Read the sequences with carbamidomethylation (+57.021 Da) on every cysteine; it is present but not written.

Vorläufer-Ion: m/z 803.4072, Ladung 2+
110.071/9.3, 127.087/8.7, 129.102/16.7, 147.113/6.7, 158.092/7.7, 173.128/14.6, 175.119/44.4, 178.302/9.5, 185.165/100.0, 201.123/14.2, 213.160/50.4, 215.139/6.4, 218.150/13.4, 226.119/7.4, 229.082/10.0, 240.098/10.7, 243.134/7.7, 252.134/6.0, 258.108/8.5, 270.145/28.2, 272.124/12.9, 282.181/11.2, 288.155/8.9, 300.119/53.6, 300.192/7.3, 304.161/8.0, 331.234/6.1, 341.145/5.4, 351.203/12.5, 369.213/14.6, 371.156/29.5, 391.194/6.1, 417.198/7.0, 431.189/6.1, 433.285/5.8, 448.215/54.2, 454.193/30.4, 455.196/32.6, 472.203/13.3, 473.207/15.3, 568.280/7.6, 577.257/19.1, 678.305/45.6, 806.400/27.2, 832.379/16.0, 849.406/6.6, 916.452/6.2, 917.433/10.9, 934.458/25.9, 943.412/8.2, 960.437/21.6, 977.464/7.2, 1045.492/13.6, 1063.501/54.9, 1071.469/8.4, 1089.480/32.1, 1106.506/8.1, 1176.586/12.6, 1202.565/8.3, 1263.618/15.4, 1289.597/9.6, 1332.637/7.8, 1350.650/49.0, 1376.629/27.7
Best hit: (carb)-VISSIEQKTEGSER, 45%; VISSIEQK(carb)TEGSER, 15%
Measured neutral mass: 1604.800 Da
Peak labels for the leading candidate: y1-NH3+ (158.092); y1+ (175.119); int(ISS-H2O) (270.145); int(ISS) (288.155); y2+ (304.161); y3+ (391.194); int(SSIE) (417.198); y4-NH3+ (431.189); y4+ (448.215); y5+ (577.257); y6+ (678.305); y7+ (806.400); y8-H2O+ (916.452); y8-NH3+ (917.433); y8+ (934.458); y9-H2O+ (1045.492); y9+ (1063.501); y10+ (1176.586); y11+ (1263.618); y12-H2O+ (1332.637); y12+ (1350.650)

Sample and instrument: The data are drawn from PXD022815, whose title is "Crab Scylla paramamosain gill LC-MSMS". Material from Scylla paramamosain was analysed. The peptides come from proteins digested with trypsin. Setup: Orbitrap Fusion Lumos, HCD.